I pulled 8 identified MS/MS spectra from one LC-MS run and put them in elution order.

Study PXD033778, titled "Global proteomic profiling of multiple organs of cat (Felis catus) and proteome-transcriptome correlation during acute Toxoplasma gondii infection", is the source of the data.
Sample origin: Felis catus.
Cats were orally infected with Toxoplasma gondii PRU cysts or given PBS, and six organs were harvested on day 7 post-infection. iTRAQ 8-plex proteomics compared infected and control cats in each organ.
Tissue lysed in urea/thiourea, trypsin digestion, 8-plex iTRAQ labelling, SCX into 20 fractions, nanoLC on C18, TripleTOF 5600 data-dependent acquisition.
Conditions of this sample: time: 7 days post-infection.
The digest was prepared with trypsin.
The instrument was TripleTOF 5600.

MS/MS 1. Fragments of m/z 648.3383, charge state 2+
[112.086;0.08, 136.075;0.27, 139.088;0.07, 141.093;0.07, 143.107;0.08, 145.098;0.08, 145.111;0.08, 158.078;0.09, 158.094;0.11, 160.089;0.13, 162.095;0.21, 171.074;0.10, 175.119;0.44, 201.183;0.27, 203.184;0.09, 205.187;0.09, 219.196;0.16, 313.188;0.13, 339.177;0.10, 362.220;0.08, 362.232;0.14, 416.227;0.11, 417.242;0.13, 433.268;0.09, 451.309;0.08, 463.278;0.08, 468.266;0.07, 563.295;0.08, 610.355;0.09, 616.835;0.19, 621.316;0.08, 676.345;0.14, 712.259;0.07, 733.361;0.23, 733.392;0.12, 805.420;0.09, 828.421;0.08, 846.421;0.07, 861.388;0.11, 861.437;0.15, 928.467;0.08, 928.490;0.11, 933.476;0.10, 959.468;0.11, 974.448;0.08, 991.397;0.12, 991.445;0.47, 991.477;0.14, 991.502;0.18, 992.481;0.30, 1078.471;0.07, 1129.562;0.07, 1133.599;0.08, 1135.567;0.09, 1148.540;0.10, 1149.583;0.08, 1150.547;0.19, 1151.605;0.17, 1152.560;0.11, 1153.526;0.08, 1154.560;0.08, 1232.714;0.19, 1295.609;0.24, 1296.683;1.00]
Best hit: (itraq8)-GTFYQGYR (prob. 90%)
PTMs: an iTRAQ 8-plex tag on the N-terminus
Annotation:
[112.086;0.08 (immonium R-NH3), 136.075;0.27 (immonium Y), 139.088;0.07 (unknown), 141.093;0.07 (unknown), 143.107;0.08 (unknown), 145.098;0.08 (unknown), 145.111;0.08 (unknown), 158.078;0.09 (unknown), 158.094;0.11 (y1-NH3), 160.089;0.13 (unknown), 162.095;0.21 (unknown), 171.074;0.10 (unknown), 175.119;0.44 (y1), 201.183;0.27 (unknown), 203.184;0.09 (unknown), 205.187;0.09 (unknown), 219.196;0.16 (unknown), 313.188;0.13 (unknown), 339.177;0.10 (unknown), 362.220;0.08 (unknown), 362.232;0.14 (b1), 416.227;0.11 (unknown), 417.242;0.13 (unknown), 433.268;0.09 (unknown), 451.309;0.08 (unknown), 463.278;0.08 (b2), 468.266;0.07 (unknown), 563.295;0.08 (unknown), 610.355;0.09 (b3), 616.835;0.19 (unknown), 621.316;0.08 (unknown), 676.345;0.14 (unknown), 712.259;0.07 (unknown), 733.361;0.23 (unknown), 733.392;0.12 (unknown), 805.420;0.09 (unknown), 828.421;0.08 (unknown), 846.421;0.07 (unknown), 861.388;0.11 (unknown), 861.437;0.15 (unknown), 928.467;0.08 (unknown), 928.490;0.11 (unknown), 933.476;0.10 (unknown), 959.468;0.11 (unknown), 974.448;0.08 (unknown), 991.397;0.12 (unknown), 991.445;0.47 (unknown), 991.477;0.14 (unknown), 991.502;0.18 (unknown), 992.481;0.30 (unknown), 1078.471;0.07 (unknown), 1129.562;0.07 (unknown), 1133.599;0.08 (unknown), 1135.567;0.09 (unknown), 1148.540;0.10 (unknown), 1149.583;0.08 (unknown), 1150.547;0.19 (unknown), 1151.605;0.17 (unknown), 1152.560;0.11 (unknown), 1153.526;0.08 (unknown), 1154.560;0.08 (unknown), 1232.714;0.19 (unknown), 1295.609;0.24 (unknown), 1296.683;1.00 (unknown)]

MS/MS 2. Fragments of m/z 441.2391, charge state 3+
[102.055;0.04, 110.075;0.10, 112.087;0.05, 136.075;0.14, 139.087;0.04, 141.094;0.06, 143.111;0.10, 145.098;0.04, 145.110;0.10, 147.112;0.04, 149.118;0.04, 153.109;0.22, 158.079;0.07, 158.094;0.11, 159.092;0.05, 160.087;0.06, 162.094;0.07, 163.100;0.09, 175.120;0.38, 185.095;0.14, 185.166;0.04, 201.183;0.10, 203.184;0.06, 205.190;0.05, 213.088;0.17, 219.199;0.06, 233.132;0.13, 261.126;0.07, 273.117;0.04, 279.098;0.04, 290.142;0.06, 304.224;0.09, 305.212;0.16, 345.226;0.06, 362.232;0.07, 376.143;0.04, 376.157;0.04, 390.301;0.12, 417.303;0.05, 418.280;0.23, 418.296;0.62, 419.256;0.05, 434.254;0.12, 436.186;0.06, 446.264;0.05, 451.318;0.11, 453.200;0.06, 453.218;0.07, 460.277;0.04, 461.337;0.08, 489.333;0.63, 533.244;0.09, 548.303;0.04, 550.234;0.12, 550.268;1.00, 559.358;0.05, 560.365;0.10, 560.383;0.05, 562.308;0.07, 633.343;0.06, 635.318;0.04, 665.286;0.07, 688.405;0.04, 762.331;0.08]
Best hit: (itraq8)-LAAPDPYDR (prob. 99%)
PTMs: an iTRAQ 8-plex tag on the N-terminus
Annotation:
[102.055;0.04 (unknown), 110.075;0.10 (unknown), 112.087;0.05 (immonium R-NH3), 136.075;0.14 (immonium Y), 139.087;0.04 (unknown), 141.094;0.06 (unknown), 143.111;0.10 (unknown), 145.098;0.04 (unknown), 145.110;0.10 (unknown), 147.112;0.04 (unknown), 149.118;0.04 (unknown), 153.109;0.22 (unknown), 158.079;0.07 (unknown), 158.094;0.11 (y1-NH3), 159.092;0.05 (unknown), 160.087;0.06 (unknown), 162.094;0.07 (unknown), 163.100;0.09 (unknown), 175.120;0.38 (y1), 185.095;0.14 (unknown), 185.166;0.04 (unknown), 201.183;0.10 (unknown), 203.184;0.06 (unknown), 205.190;0.05 (unknown), 213.088;0.17 (internal PD), 219.199;0.06 (unknown), 233.132;0.13 (unknown), 261.126;0.07 (unknown), 273.117;0.04 (y2-NH3), 279.098;0.04 (internal YD), 290.142;0.06 (y2), 304.224;0.09 (unknown), 305.212;0.16 (whole tag), 345.226;0.06 (unknown), 362.232;0.07 (unknown), 376.143;0.04 (unknown), 376.157;0.04 (unknown), 390.301;0.12 (a1), 417.303;0.05 (unknown), 418.280;0.23 (unknown), 418.296;0.62 (b1), 419.256;0.05 (unknown), 434.254;0.12 (unknown), 436.186;0.06 (y3-NH3), 446.264;0.05 (unknown), 451.318;0.11 (unknown), 453.200;0.06 (unknown), 453.218;0.07 (unknown), 460.277;0.04 (unknown), 461.337;0.08 (a2), 489.333;0.63 (b2), 533.244;0.09 (y4-NH3), 548.303;0.04 (unknown), 550.234;0.12 (unknown), 550.268;1.00 (y4), 559.358;0.05 (unknown), 560.365;0.10 (b3), 560.383;0.05 (unknown), 562.308;0.07 (unknown), 633.343;0.06 (unknown), 635.318;0.04 (unknown), 665.286;0.07 (y5), 688.405;0.04 (unknown), 762.331;0.08 (y6)]

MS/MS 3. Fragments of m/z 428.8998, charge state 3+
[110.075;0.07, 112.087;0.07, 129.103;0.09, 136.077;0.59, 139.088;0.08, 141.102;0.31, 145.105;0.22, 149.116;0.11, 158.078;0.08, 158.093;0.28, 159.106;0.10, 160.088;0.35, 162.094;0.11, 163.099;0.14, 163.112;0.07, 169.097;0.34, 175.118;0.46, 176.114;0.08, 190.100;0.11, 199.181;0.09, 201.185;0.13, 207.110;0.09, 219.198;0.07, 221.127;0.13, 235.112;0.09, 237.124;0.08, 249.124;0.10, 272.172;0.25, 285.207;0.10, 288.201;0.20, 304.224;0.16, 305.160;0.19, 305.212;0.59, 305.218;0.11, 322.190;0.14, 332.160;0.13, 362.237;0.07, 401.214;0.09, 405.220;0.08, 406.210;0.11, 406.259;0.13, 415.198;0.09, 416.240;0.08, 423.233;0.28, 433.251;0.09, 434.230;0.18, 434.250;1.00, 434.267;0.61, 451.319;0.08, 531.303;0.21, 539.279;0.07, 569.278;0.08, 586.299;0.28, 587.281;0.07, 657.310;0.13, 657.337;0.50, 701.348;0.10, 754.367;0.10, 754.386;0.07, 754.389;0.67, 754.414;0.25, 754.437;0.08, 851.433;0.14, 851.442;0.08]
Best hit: (itraq8)-EPPAYTFR (prob. 99%)
PTMs: an iTRAQ 8-plex tag on the N-terminus
Annotation:
[110.075;0.07 (unknown), 112.087;0.07 (immonium R-NH3), 129.103;0.09 (unknown), 136.077;0.59 (immonium Y), 139.088;0.08 (unknown), 141.102;0.31 (internal PA-CO), 145.105;0.22 (unknown), 149.116;0.11 (unknown), 158.078;0.08 (unknown), 158.093;0.28 (y1-NH3), 159.106;0.10 (unknown), 160.088;0.35 (unknown), 162.094;0.11 (unknown), 163.099;0.14 (unknown), 163.112;0.07 (unknown), 169.097;0.34 (internal PA), 175.118;0.46 (y1), 176.114;0.08 (unknown), 190.100;0.11 (unknown), 199.181;0.09 (unknown), 201.185;0.13 (unknown), 207.110;0.09 (unknown), 219.198;0.07 (unknown), 221.127;0.13 (internal TF-CO), 235.112;0.09 (unknown), 237.124;0.08 (unknown), 249.124;0.10 (internal TF), 272.172;0.25 (unknown), 285.207;0.10 (unknown), 288.201;0.20 (unknown), 304.224;0.16 (unknown), 305.160;0.19 (y2-NH3), 305.212;0.59 (whole tag), 305.218;0.11 (unknown), 322.190;0.14 (y2), 332.160;0.13 (internal PAY), 362.237;0.07 (unknown), 401.214;0.09 (unknown), 405.220;0.08 (y3-H2O), 406.210;0.11 (y3-NH3), 406.259;0.13 (a1), 415.198;0.09 (unknown), 416.240;0.08 (unknown), 423.233;0.28 (y3), 433.251;0.09 (unknown), 434.230;0.18 (unknown), 434.250;1.00 (b1), 434.267;0.61 (unknown), 451.319;0.08 (unknown), 531.303;0.21 (b2), 539.279;0.07 (unknown), 569.278;0.08 (y4-NH3), 586.299;0.28 (y4), 587.281;0.07 (unknown), 657.310;0.13 (unknown), 657.337;0.50 (y5), 701.348;0.10 (unknown), 754.367;0.10 (unknown), 754.386;0.07 (unknown), 754.389;0.67 (y6), 754.414;0.25 (unknown), 754.437;0.08 (unknown), 851.433;0.14 (unknown), 851.442;0.08 (y7)]

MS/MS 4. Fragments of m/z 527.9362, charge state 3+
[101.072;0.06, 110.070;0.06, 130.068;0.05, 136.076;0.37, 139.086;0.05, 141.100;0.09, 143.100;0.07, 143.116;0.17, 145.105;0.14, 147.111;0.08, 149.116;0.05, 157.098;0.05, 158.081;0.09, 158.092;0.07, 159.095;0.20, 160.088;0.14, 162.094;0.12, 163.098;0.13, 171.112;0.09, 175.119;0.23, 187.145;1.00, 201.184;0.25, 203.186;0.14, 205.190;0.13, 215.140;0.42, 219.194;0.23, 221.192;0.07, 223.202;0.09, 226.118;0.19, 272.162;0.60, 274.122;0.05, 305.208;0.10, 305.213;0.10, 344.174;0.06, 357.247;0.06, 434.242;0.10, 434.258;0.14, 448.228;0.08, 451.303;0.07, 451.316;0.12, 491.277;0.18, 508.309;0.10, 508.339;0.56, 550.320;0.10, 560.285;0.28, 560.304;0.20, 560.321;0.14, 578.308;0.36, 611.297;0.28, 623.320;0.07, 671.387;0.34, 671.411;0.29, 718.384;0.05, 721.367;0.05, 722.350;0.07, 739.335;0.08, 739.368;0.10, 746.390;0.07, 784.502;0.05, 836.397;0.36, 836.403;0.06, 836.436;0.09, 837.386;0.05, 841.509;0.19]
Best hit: (itraq8)-EGSPAPQYSWR (prob. 99%)
PTMs: an iTRAQ 8-plex tag on the N-terminus
Annotation:
[101.072;0.06 (immonium Q), 110.070;0.06 (unknown), 130.068;0.05 (unknown), 136.076;0.37 (immonium Y), 139.086;0.05 (unknown), 141.100;0.09 (unknown), 143.100;0.07 (unknown), 143.116;0.17 (unknown), 145.105;0.14 (unknown), 147.111;0.08 (unknown), 149.116;0.05 (unknown), 157.098;0.05 (unknown), 158.081;0.09 (unknown), 158.092;0.07 (y1-NH3), 159.095;0.20 (unknown), 160.088;0.14 (unknown), 162.094;0.12 (unknown), 163.098;0.13 (unknown), 171.112;0.09 (unknown), 175.119;0.23 (y1), 187.145;1.00 (unknown), 201.184;0.25 (unknown), 203.186;0.14 (unknown), 205.190;0.13 (unknown), 215.140;0.42 (unknown), 219.194;0.23 (unknown), 221.192;0.07 (unknown), 223.202;0.09 (unknown), 226.118;0.19 (unknown), 272.162;0.60 (unknown), 274.122;0.05 (unknown), 305.208;0.10 (unknown), 305.213;0.10 (whole tag), 344.174;0.06 (y2-NH3), 357.247;0.06 (unknown), 434.242;0.10 (unknown), 434.258;0.14 (b1), 448.228;0.08 (y3), 451.303;0.07 (unknown), 451.316;0.12 (unknown), 491.277;0.18 (b2), 508.309;0.10 (unknown), 508.339;0.56 (unknown), 550.320;0.10 (a3), 560.285;0.28 (unknown), 560.304;0.20 (b3-H2O), 560.321;0.14 (unknown), 578.308;0.36 (b3), 611.297;0.28 (y4), 623.320;0.07 (unknown), 671.387;0.34 (unknown), 671.411;0.29 (unknown), 718.384;0.05 (unknown), 721.367;0.05 (unknown), 722.350;0.07 (unknown), 739.335;0.08 (unknown), 739.368;0.10 (unknown), 746.390;0.07 (b5), 784.502;0.05 (unknown), 836.397;0.36 (unknown), 836.403;0.06 (y6), 836.436;0.09 (unknown), 837.386;0.05 (unknown), 841.509;0.19 (unknown)]

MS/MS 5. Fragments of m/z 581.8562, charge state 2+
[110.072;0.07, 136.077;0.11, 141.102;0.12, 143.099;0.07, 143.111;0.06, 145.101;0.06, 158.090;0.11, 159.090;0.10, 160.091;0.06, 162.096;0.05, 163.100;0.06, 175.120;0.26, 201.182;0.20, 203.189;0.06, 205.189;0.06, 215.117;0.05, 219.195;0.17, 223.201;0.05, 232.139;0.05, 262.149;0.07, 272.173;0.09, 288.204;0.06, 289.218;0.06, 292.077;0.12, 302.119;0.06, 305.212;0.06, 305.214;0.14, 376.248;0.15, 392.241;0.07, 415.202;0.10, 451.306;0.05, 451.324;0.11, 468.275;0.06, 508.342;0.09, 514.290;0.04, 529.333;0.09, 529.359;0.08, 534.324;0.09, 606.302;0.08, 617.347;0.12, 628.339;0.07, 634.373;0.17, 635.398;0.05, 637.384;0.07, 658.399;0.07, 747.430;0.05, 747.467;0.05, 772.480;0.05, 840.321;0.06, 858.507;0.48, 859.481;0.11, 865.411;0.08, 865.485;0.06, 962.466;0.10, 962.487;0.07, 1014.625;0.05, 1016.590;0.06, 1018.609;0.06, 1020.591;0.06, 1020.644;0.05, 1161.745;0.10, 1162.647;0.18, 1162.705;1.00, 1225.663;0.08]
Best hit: (itraq8)-SLELAIGR (prob. 90%)
PTMs: an iTRAQ 8-plex tag on the N-terminus
Annotation:
[110.072;0.07 (unknown), 136.077;0.11 (unknown), 141.102;0.12 (unknown), 143.099;0.07 (unknown), 143.111;0.06 (unknown), 145.101;0.06 (unknown), 158.090;0.11 (y1-NH3), 159.090;0.10 (unknown), 160.091;0.06 (unknown), 162.096;0.05 (unknown), 163.100;0.06 (unknown), 175.120;0.26 (y1), 201.182;0.20 (unknown), 203.189;0.06 (unknown), 205.189;0.06 (unknown), 215.117;0.05 (y2-NH3), 219.195;0.17 (unknown), 223.201;0.05 (unknown), 232.139;0.05 (y2), 262.149;0.07 (unknown), 272.173;0.09 (unknown), 288.204;0.06 (unknown), 289.218;0.06 (unknown), 292.077;0.12 (unknown), 302.119;0.06 (unknown), 305.212;0.06 (unknown), 305.214;0.14 (whole tag), 376.248;0.15 (unknown), 392.241;0.07 (b1), 415.202;0.10 (unknown), 451.306;0.05 (unknown), 451.324;0.11 (unknown), 468.275;0.06 (unknown), 508.342;0.09 (unknown), 514.290;0.04 (unknown), 529.333;0.09 (unknown), 529.359;0.08 (unknown), 534.324;0.09 (unknown), 606.302;0.08 (unknown), 617.347;0.12 (unknown), 628.339;0.07 (unknown), 634.373;0.17 (b3), 635.398;0.05 (unknown), 637.384;0.07 (unknown), 658.399;0.07 (y6), 747.430;0.05 (unknown), 747.467;0.05 (b4), 772.480;0.05 (unknown), 840.321;0.06 (unknown), 858.507;0.48 (unknown), 859.481;0.11 (unknown), 865.411;0.08 (unknown), 865.485;0.06 (unknown), 962.466;0.10 (unknown), 962.487;0.07 (unknown), 1014.625;0.05 (unknown), 1016.590;0.06 (unknown), 1018.609;0.06 (unknown), 1020.591;0.06 (unknown), 1020.644;0.05 (unknown), 1161.745;0.10 (unknown), 1162.647;0.18 (unknown), 1162.705;1.00 (unknown), 1225.663;0.08 (unknown)]

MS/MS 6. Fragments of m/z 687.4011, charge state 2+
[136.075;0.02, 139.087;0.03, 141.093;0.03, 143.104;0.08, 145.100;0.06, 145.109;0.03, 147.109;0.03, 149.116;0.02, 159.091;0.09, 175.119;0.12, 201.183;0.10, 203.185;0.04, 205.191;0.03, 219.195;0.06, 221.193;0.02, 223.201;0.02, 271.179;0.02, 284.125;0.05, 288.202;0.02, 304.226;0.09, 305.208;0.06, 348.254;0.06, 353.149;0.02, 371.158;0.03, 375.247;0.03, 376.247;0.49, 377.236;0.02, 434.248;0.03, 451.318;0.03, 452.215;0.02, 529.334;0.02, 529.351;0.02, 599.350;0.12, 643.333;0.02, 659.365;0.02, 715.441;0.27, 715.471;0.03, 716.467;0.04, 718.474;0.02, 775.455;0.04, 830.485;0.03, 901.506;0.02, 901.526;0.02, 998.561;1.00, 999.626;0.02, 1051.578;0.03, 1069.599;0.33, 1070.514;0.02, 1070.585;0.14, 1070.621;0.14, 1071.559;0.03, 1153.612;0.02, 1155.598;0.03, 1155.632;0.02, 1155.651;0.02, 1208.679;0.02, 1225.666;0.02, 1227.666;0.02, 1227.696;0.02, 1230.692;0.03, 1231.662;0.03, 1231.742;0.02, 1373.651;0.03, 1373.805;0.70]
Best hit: (itraq8)-APADSVGALLR (prob. 99%)
PTMs: an iTRAQ 8-plex tag on the N-terminus
Annotation:
[136.075;0.02 (unknown), 139.087;0.03 (unknown), 141.093;0.03 (unknown), 143.104;0.08 (unknown), 145.100;0.06 (unknown), 145.109;0.03 (unknown), 147.109;0.03 (unknown), 149.116;0.02 (unknown), 159.091;0.09 (unknown), 175.119;0.12 (y1), 201.183;0.10 (unknown), 203.185;0.04 (unknown), 205.191;0.03 (unknown), 219.195;0.06 (unknown), 221.193;0.02 (unknown), 223.201;0.02 (unknown), 271.179;0.02 (y2-NH3), 284.125;0.05 (internal PAD), 288.202;0.02 (y2), 304.226;0.09 (unknown), 305.208;0.06 (unknown), 348.254;0.06 (a1), 353.149;0.02 (unknown), 371.158;0.03 (unknown), 375.247;0.03 (unknown), 376.247;0.49 (b1), 377.236;0.02 (unknown), 434.248;0.03 (unknown), 451.318;0.03 (unknown), 452.215;0.02 (unknown), 529.334;0.02 (unknown), 529.351;0.02 (y5), 599.350;0.12 (unknown), 643.333;0.02 (unknown), 659.365;0.02 (b4), 715.441;0.27 (y7), 715.471;0.03 (unknown), 716.467;0.04 (unknown), 718.474;0.02 (unknown), 775.455;0.04 (unknown), 830.485;0.03 (y8), 901.506;0.02 (y9), 901.526;0.02 (unknown), 998.561;1.00 (y10), 999.626;0.02 (unknown), 1051.578;0.03 (unknown), 1069.599;0.33 (unknown), 1070.514;0.02 (unknown), 1070.585;0.14 (unknown), 1070.621;0.14 (unknown), 1071.559;0.03 (unknown), 1153.612;0.02 (unknown), 1155.598;0.03 (unknown), 1155.632;0.02 (unknown), 1155.651;0.02 (unknown), 1208.679;0.02 (unknown), 1225.666;0.02 (unknown), 1227.666;0.02 (unknown), 1227.696;0.02 (unknown), 1230.692;0.03 (unknown), 1231.662;0.03 (unknown), 1231.742;0.02 (unknown), 1373.651;0.03 (unknown), 1373.805;0.70 (prec)]

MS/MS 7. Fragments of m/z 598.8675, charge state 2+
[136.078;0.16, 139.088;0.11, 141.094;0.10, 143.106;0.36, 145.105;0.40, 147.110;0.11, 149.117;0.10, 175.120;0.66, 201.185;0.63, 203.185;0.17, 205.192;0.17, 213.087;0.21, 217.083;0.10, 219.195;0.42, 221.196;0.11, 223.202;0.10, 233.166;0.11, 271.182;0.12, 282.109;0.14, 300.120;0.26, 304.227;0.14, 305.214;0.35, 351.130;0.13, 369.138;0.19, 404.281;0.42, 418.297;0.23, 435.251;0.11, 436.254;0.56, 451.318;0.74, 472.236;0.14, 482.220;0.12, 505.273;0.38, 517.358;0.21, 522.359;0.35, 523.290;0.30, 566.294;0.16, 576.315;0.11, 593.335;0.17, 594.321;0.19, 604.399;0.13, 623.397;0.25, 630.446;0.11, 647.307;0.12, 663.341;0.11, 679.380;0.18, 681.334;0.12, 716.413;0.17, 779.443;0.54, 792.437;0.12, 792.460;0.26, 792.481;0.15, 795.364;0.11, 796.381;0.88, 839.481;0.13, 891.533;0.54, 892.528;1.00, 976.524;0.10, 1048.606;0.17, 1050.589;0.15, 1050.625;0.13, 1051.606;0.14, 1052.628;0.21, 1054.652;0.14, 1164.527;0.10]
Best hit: (itraq8)-LSVYAALR (prob. 90%)
PTMs: an iTRAQ 8-plex tag on the N-terminus
Annotation:
[136.078;0.16 (immonium Y), 139.088;0.11 (unknown), 141.094;0.10 (unknown), 143.106;0.36 (unknown), 145.105;0.40 (unknown), 147.110;0.11 (unknown), 149.117;0.10 (unknown), 175.120;0.66 (y1), 201.185;0.63 (unknown), 203.185;0.17 (unknown), 205.192;0.17 (unknown), 213.087;0.21 (unknown), 217.083;0.10 (unknown), 219.195;0.42 (unknown), 221.196;0.11 (unknown), 223.202;0.10 (unknown), 233.166;0.11 (unknown), 271.182;0.12 (unknown), 282.109;0.14 (unknown), 300.120;0.26 (unknown), 304.227;0.14 (unknown), 305.214;0.35 (whole tag), 351.130;0.13 (unknown), 369.138;0.19 (unknown), 404.281;0.42 (unknown), 418.297;0.23 (b1), 435.251;0.11 (unknown), 436.254;0.56 (unknown), 451.318;0.74 (unknown), 472.236;0.14 (unknown), 482.220;0.12 (unknown), 505.273;0.38 (unknown), 517.358;0.21 (unknown), 522.359;0.35 (unknown), 523.290;0.30 (unknown), 566.294;0.16 (unknown), 576.315;0.11 (y5-NH3), 593.335;0.17 (y5), 594.321;0.19 (unknown), 604.399;0.13 (b3), 623.397;0.25 (unknown), 630.446;0.11 (unknown), 647.307;0.12 (unknown), 663.341;0.11 (unknown), 679.380;0.18 (unknown), 681.334;0.12 (unknown), 716.413;0.17 (unknown), 779.443;0.54 (y7), 792.437;0.12 (unknown), 792.460;0.26 (unknown), 792.481;0.15 (unknown), 795.364;0.11 (unknown), 796.381;0.88 (unknown), 839.481;0.13 (unknown), 891.533;0.54 (b6-H2O), 892.528;1.00 (unknown), 976.524;0.10 (unknown), 1048.606;0.17 (unknown), 1050.589;0.15 (unknown), 1050.625;0.13 (unknown), 1051.606;0.14 (unknown), 1052.628;0.21 (unknown), 1054.652;0.14 (unknown), 1164.527;0.10 (unknown)]

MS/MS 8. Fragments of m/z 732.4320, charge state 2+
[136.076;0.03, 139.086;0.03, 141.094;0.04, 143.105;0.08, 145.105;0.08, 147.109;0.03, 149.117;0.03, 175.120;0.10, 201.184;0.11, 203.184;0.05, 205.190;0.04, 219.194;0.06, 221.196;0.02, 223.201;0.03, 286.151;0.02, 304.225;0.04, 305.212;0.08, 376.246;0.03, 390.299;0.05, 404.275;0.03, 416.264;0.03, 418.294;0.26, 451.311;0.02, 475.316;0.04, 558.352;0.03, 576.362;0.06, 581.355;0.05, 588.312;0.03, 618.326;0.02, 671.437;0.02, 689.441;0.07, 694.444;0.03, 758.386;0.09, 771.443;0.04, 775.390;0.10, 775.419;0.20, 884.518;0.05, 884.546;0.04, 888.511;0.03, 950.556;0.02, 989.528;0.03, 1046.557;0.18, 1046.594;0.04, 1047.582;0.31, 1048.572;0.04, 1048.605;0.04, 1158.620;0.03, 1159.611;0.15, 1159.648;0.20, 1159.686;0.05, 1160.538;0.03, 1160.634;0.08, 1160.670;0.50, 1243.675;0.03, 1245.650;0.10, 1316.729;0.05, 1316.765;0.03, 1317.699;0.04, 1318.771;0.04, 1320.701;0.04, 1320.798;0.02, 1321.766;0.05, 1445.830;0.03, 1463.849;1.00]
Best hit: (itraq8)-LGTLPPAFSTR (prob. 90%)
PTMs: an iTRAQ 8-plex tag on the N-terminus
Annotation:
[136.076;0.03 (unknown), 139.086;0.03 (unknown), 141.094;0.04 (unknown), 143.105;0.08 (unknown), 145.105;0.08 (unknown), 147.109;0.03 (unknown), 149.117;0.03 (unknown), 175.120;0.10 (y1), 201.184;0.11 (unknown), 203.184;0.05 (unknown), 205.190;0.04 (unknown), 219.194;0.06 (unknown), 221.196;0.02 (unknown), 223.201;0.03 (unknown), 286.151;0.02 (unknown), 304.225;0.04 (unknown), 305.212;0.08 (whole tag), 376.246;0.03 (unknown), 390.299;0.05 (a1), 404.275;0.03 (unknown), 416.264;0.03 (unknown), 418.294;0.26 (b1), 451.311;0.02 (unknown), 475.316;0.04 (b2), 558.352;0.03 (b3-H2O), 576.362;0.06 (b3), 581.355;0.05 (unknown), 588.312;0.03 (unknown), 618.326;0.02 (unknown), 671.437;0.02 (b4-H2O), 689.441;0.07 (b4), 694.444;0.03 (unknown), 758.386;0.09 (y7-NH3), 771.443;0.04 (unknown), 775.390;0.10 (unknown), 775.419;0.20 (y7), 884.518;0.05 (unknown), 884.546;0.04 (unknown), 888.511;0.03 (y8), 950.556;0.02 (unknown), 989.528;0.03 (y9), 1046.557;0.18 (y10), 1046.594;0.04 (unknown), 1047.582;0.31 (unknown), 1048.572;0.04 (unknown), 1048.605;0.04 (unknown), 1158.620;0.03 (unknown), 1159.611;0.15 (unknown), 1159.648;0.20 (unknown), 1159.686;0.05 (unknown), 1160.538;0.03 (unknown), 1160.634;0.08 (unknown), 1160.670;0.50 (unknown), 1243.675;0.03 (unknown), 1245.650;0.10 (unknown), 1316.729;0.05 (unknown), 1316.765;0.03 (unknown), 1317.699;0.04 (unknown), 1318.771;0.04 (unknown), 1320.701;0.04 (unknown), 1320.798;0.02 (unknown), 1321.766;0.05 (unknown), 1445.830;0.03 (unknown), 1463.849;1.00 (prec)]